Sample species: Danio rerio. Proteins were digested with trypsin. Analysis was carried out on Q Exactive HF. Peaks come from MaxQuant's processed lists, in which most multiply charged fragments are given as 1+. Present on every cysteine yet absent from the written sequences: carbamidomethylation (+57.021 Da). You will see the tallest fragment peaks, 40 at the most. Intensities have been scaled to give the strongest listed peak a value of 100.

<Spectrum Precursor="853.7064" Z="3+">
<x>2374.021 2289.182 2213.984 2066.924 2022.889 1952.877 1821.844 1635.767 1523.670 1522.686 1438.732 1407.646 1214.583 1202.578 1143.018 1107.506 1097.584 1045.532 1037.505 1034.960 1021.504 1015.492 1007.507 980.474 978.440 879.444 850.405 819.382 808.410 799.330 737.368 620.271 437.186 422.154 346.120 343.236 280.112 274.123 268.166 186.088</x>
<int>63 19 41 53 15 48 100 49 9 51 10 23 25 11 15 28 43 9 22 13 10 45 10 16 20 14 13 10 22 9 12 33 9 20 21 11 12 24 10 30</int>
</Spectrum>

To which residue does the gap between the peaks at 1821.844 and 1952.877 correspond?
Peak-to-peak difference 131.033; matches methionine (M), residue mass 131.040.

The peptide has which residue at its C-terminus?
Lysine (K)

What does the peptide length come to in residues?
20 residues long.

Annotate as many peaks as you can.
ion	m/z
y5	620.271
y8	978.440
y11	1407.646
y12	1522.686
y13	1635.767
y14	1821.844
y15	1952.877
y16	2066.924
y17	2213.984
y17^2	1107.506
y18	2374.021
b2	186.088
b3	346.120
internal LC	274.123

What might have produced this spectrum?
GQCFNMWIDLCRPFNPTCDK
Assignment confidence: 0.99

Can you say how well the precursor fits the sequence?
The deviation from the calculated m/z of 853.7061 is +0.4 ppm.

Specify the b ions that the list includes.
b2 and b3.